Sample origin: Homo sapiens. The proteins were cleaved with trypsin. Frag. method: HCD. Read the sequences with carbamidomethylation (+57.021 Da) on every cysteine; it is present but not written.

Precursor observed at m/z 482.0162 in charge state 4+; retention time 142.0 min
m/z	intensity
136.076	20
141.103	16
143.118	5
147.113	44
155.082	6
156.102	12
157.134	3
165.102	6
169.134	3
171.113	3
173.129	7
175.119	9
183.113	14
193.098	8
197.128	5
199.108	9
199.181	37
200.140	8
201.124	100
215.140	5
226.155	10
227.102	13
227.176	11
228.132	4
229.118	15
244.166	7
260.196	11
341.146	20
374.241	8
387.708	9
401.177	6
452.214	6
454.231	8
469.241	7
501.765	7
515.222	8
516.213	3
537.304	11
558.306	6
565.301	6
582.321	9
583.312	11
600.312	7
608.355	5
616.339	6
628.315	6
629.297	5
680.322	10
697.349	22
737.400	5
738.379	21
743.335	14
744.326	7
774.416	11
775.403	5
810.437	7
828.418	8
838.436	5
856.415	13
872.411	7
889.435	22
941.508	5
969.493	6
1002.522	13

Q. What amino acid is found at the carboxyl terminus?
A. K, lysine.

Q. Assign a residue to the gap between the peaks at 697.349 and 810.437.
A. Here the gap is 113.088, a match for leucine or isoleucine (L/I) with its residue mass of 113.084.

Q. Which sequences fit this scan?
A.
- DIKPENLLLDERDNLK [99%]

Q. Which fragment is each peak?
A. 201.12 = a2; 147.11 = y1; 199.18 = LL-CO internal; 697.35 = b6; 889.44 = y7; 341.15 = PEN internal; 229.12 = b2; 1002.52 = y8; 227.10 = PE internal; 227.18 = LL internal; 774.42 = y6; 583.31 = b5; 260.20 = y2; 680.32 = b6-NH3; 226.16 = KP internal; 387.71 = y6^2+; 199.11 = PE-CO internal; 200.14 = NL-CO internal; 454.23 = PENL internal; 515.22 = ERDN internal; 374.24 = y3; 501.77 = y8^2+; 872.41 = y7-NH3; 810.44 = b7; 469.24 = KPEN internal; 558.31 = y9^2+; 565.30 = b5-H2O; 401.18 = DER internal; 228.13 = NL internal

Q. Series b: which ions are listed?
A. b2, b5, b6 and b7.